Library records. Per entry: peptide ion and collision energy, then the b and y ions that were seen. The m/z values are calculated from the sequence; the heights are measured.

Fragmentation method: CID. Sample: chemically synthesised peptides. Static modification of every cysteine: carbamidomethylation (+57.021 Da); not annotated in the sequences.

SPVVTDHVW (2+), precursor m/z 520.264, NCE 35
185.092 9 b2
205.097 17 y1
284.160 37 b3
304.166 11 y2
368.685 15 b7²⁺
378.687 1 y6²⁺
383.229 27 b4
418.219 31 b8²⁺
428.222 13 y7²⁺
441.224 6 y3
476.748 40 y8²⁺
484.277 14 b5
556.251 14 y4
599.304 5 b6
657.299 100 y5
736.362 25 b7
756.367 78 y6
835.431 58 b8
855.436 34 y7

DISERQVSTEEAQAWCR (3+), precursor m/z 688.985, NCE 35
229.118 2 b2
316.150 1 b3
335.150 15 y2
360.666 3 y5²⁺
396.185 3 y6²⁺
414.714 2 b7²⁺
445.193 2 b4
458.230 3 b8²⁺
460.706 2 y7²⁺
508.754 2 b9²⁺
521.229 57 y3
525.227 4 y8²⁺
573.275 10 b10²⁺
575.751 9 y9²⁺
592.266 34 y4
601.294 6 b5
619.267 11 y10²⁺
637.797 15 b11²⁺
668.801 10 y11²⁺
673.315 31 b12²⁺
720.325 32 y5
729.353 5 b6
732.830 2 y12²⁺
737.344 38 b13²⁺
772.863 100 b14²⁺
791.362 12 y6
810.881 4 y13²⁺
828.421 14 b7
865.903 31 b15²⁺
875.402 3 y14²⁺
915.453 5 b8
918.918 16 y15²⁺
920.404 12 y7
945.918 45 b16²⁺
975.460 2 y16²⁺
1016.501 4 b9
1049.447 2 y8
1145.543 3 b10
1150.495 1 y9
1237.527 1 y10
1274.586 2 b11
1345.623 2 b12

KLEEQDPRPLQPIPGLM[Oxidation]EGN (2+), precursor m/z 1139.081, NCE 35
500.271 1 b4
716.383 8 b12²⁺
733.319 18 y7
743.357 100 b6
906.504 2 b16²⁺
943.455 4 y9
980.022 2 b17²⁺
996.511 3 b8
1044.543 6 b18²⁺
1071.514 1 y10
1073.054 5 b19²⁺
1075.033 1 y19²⁺
1206.648 3 b10
1281.651 3 y12
1334.706 8 b11
1534.805 97 y14
1544.843 29 b13

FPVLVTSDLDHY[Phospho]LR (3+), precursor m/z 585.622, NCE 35
245.128 10 b2
288.203 4 y2
334.649 5 y4²⁺
344.197 7 b3
392.163 2 y5²⁺
448.705 13 y6²⁺
457.281 11 b4
506.218 10 y7²⁺
531.233 13 y3
549.734 13 y8²⁺
556.349 10 b5
600.258 24 y9²⁺
612.817 4 b11²⁺
649.792 46 y10²⁺
657.397 2 b6
668.292 5 y4
706.334 59 y11²⁺
734.331 5 b12²⁺
755.869 100 y12²⁺
783.319 2 y5
790.873 4 b13²⁺
804.395 25 y13²⁺
859.456 2 b8
896.403 2 y6
1199.509 2 y9

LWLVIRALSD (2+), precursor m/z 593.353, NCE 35
221.077 33 y2
300.171 52 b2
334.161 5 y3
387.229 5 y7²⁺
405.198 10 y4
413.255 29 b3
426.776 10 b7²⁺
443.771 5 y8²⁺
483.318 24 b8²⁺
512.323 38 b4
526.834 52 b9²⁺
536.811 19 y9²⁺
561.299 33 y5
625.407 14 b5
674.383 52 y6
773.452 48 y7
781.508 14 b6
852.545 19 b7
886.536 100 y8
965.629 90 b8

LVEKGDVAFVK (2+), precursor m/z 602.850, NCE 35
213.160 10 b2
246.181 8 y2
342.202 8 b3
393.250 9 y3
432.253 16 y8²⁺
464.287 10 y4
470.297 4 b4
480.263 3 b9²⁺
496.774 44 y9²⁺
527.319 3 b5
529.798 4 b10²⁺
546.308 37 y10²⁺
563.355 31 y5
642.346 21 b6
678.382 9 y6
735.404 100 y7
741.414 6 b7
812.451 14 b8
863.499 42 y8
959.520 27 b9
992.541 58 y9
1058.588 26 b10
1091.609 2 y10

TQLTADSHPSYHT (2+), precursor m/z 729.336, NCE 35
230.114 19 b2
257.124 5 y2
343.198 16 b3
371.169 2 y6²⁺
420.188 2 y3
427.704 2 b8²⁺
444.245 6 b4
472.199 2 y8²⁺
507.220 7 y4
515.282 6 b5
558.241 9 y10²⁺
601.278 4 b11²⁺
604.273 93 y5
614.783 58 y11²⁺
630.309 18 b6
669.807 100 b12²⁺
678.813 39 y12²⁺
717.341 4 b7
741.331 10 y6
828.363 48 y7
854.400 60 b8
943.390 38 y8
951.453 4 b9
1014.428 45 y9
1038.485 4 b10
1115.475 60 y10
1201.548 16 b11
1228.559 48 y11

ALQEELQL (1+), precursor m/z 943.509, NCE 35
313.187 2 b3
442.230 4 b4
502.287 2 y4
571.272 37 b5
631.330 5 y5
684.356 100 b6
759.388 8 y6
812.415 84 b7

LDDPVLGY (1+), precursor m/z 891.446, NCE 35
344.145 1 b3
352.187 1 y3
441.198 2 b4
540.266 30 b5
548.308 19 y5
653.350 100 b6
663.335 7 y6
710.372 56 b7

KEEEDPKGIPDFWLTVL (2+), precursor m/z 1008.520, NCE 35
387.187 2 b3
445.302 1 y4
516.230 4 b4
631.257 100 b5
728.310 6 b6
778.450 4 y6
786.372 6 b13²⁺
815.430 1 y14²⁺
842.914 34 b14²⁺
856.405 13 b7
879.951 6 y15²⁺
893.477 58 y7
913.426 5 b8
942.973 69 b16²⁺
990.529 21 y8
1026.510 87 b9
1103.614 2 y9
1123.563 2 b10
1160.635 3 y10
1238.590 21 b11
1385.783 97 y12
1500.810 2 y13
1571.738 6 b13
1629.852 1 y14
1684.822 3 b14

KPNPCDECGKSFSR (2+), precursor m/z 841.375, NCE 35
340.198 5 b3
409.219 2 y3
437.251 2 b4
496.251 21 y4
501.194 1 b8²⁺
543.238 1 y9²⁺
597.281 5 b5
623.253 5 y10²⁺
624.346 5 y5
637.269 2 b11²⁺
671.779 65 y11²⁺
681.368 11 y6
710.803 5 b12²⁺
712.308 42 b6
728.801 89 y12²⁺
754.319 3 b13²⁺
777.327 86 y13²⁺
970.441 66 y8
1001.382 4 b8
1058.403 1 b9
1085.468 10 y9
1186.498 14 b10
1245.499 4 y10
1273.530 2 b11
1342.551 100 y11
1456.594 21 y12
1507.630 3 b13
1553.647 5 y13

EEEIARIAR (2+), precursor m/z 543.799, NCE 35
175.119 16 y1
246.156 7 y2
259.092 3 b2
293.693 2 y5²⁺
350.235 51 y6²⁺
359.240 13 y3
388.135 3 b3
414.756 92 y7²⁺
456.743 3 b8²⁺
479.277 100 y8²⁺
515.341 3 y4
586.378 3 y5
699.462 2 y6
728.357 5 b6
828.505 2 y7
841.441 4 b7
912.479 31 b8

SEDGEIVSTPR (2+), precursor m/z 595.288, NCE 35
175.119 2 y1
217.082 13 b2
272.172 27 y2
280.164 2 y5²⁺
332.109 10 b3
336.706 2 y6²⁺
373.219 40 y3
389.130 9 b4
460.251 99 y4
487.251 9 y9²⁺
518.173 27 b5
551.772 4 y10²⁺
559.320 100 y5
631.257 38 b6
672.404 66 y6
730.325 43 b7
801.446 10 y7
817.357 25 b8
858.468 15 y8
918.405 12 b9
973.495 43 y9
1015.458 1 b10